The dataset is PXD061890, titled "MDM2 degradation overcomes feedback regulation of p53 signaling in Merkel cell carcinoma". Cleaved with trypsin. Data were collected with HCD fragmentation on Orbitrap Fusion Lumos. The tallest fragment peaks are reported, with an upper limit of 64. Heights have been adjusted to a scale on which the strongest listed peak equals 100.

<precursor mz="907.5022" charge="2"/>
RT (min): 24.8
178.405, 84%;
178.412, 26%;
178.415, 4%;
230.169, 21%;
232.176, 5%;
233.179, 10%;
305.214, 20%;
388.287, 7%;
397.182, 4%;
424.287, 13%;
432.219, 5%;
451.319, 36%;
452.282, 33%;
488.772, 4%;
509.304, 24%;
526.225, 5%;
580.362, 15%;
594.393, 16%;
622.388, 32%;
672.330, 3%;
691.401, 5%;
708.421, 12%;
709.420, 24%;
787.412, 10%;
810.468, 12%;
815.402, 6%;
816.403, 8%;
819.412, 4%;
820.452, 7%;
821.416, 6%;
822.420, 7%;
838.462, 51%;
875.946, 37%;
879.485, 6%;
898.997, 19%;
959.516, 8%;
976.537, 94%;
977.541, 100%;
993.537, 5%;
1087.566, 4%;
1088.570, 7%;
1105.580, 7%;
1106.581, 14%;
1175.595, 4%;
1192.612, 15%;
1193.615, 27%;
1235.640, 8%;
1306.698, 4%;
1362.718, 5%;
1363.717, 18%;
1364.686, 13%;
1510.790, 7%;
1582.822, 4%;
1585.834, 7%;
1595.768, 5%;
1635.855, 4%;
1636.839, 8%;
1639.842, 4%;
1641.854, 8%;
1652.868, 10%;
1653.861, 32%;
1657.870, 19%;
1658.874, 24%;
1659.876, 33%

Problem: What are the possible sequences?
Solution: [TMTpro]-FGISEPGNQEK[TMTpro]
How sure: almost certain, 99%

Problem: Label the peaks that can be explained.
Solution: 305.214 tag ion, 397.182 PGNQ internal, 424.287 a_1, 451.319 y_1, 452.282 b_1, 488.772 y_6++, 509.304 b_2, 526.225 PGNQE internal, 580.362 y_2, 594.393 a_3, 622.388 b_3, 708.421 y_3, 709.420 b_4, 810.468 a_5, 820.452 b_5-H2O, 838.462 b_5, 879.485 y_5, 959.516 y_6-NH3, 976.537 y_6, 977.541 y_6 isotope, 1087.566 y_7-H2O, 1088.570 b_8-H2O, 1105.580 y_7, 1106.581 b_8, 1175.595 y_8-NH3, 1192.612 y_8, 1362.718 y_10

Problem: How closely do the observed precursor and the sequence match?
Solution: The calculated m/z is 907.5006, so the error is +1.7 ppm.

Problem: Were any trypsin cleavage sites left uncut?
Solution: There are none.